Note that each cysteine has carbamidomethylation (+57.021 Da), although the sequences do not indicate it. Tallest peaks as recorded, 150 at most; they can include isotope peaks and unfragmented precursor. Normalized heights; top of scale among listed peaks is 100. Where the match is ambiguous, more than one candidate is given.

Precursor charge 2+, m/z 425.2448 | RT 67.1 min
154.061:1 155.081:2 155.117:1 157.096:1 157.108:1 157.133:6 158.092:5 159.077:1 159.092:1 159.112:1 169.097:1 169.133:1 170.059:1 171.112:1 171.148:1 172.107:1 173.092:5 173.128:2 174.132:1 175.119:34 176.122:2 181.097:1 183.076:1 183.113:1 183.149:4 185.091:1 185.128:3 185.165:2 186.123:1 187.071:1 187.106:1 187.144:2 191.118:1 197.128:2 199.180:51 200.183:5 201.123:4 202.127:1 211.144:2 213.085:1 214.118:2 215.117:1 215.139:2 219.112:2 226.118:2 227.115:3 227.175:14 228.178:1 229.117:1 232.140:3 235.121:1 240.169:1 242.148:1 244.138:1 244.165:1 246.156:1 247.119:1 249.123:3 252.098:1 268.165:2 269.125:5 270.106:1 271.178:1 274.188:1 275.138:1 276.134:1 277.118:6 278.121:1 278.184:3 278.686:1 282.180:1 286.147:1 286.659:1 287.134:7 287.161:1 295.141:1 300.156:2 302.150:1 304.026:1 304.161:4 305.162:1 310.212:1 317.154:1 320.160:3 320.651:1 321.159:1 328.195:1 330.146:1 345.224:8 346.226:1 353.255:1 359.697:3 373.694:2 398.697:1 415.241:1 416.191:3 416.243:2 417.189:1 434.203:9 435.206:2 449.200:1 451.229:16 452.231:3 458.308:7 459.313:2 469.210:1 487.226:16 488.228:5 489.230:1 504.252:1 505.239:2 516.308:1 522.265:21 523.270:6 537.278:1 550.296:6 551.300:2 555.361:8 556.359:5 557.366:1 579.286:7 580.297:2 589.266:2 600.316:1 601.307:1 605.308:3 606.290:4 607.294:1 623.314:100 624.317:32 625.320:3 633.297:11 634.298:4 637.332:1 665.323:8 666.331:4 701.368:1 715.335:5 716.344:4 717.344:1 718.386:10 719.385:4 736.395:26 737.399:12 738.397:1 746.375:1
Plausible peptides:
- ILTAFER 0.99
Modifications: none | Share of listed intensity explained: 68% | Backbone bonds with an ion: 6 of 6 | Source protein: TIGR02453 family protein (SPO1259, Q5LU01) | Species: Ruegeria pomeroyi
Peak assignments: 623.314 -> y5 | 199.180 -> a2 | 175.119 -> y1 | 624.317 -> y5 isotope | 736.395 -> y6 | 522.265 -> y4 | 451.229 -> y3 | 227.175 -> b2 | 737.399 -> y6 isotope | 718.386 -> y6-H2O | 434.203 -> y3-NH3 | 287.134 -> y2-NH3 | 277.118 -> internal FE | 523.270 -> y4 isotope | 200.183 -> a2 isotope | 158.092 -> y1-NH3 | 173.092 -> internal TA | 719.385 -> y6-H2O isotope | 304.161 -> y2 | 606.290 -> y5-NH3 | 359.697 -> y6-H2O++ | 320.160 -> internal TAF | 605.308 -> y5-H2O | 249.123 -> internal FE-CO | 625.320 -> y5 2nd isotope | 452.231 -> y3 isotope | 176.122 -> y1 isotope | 197.128 -> internal LT-H2O | 215.139 -> internal LT | 155.081 -> internal TA-H2O | 435.206 -> y3-NH3 isotope | 187.144 -> internal LT-CO | 505.239 -> y4-NH3 | 219.112 -> internal AF | 416.243 -> prec-H2O++ | 278.121 -> internal FE isotope | 449.200 -> internal TAFE | 157.108 -> y1-H2O | 738.397 -> y6 2nd isotope | 286.147 -> y2-H2O | 305.162 -> y2 isotope | 504.252 -> y4-H2O | 302.150 -> internal TAF-H2O | 228.178 -> b2 isotope | 607.294 -> y5-NH3 isotope | 191.118 -> internal AF-CO | 310.212 -> b3-H2O

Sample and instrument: The study covers Alteromonas macleodii and Ruegeria pomeroyi DSS-3. Conditions of this sample: strain: DSS-3; material: cells; medium: acetate. Peptides were generated by digestion with trypsin. The instrument used was Orbitrap Fusion.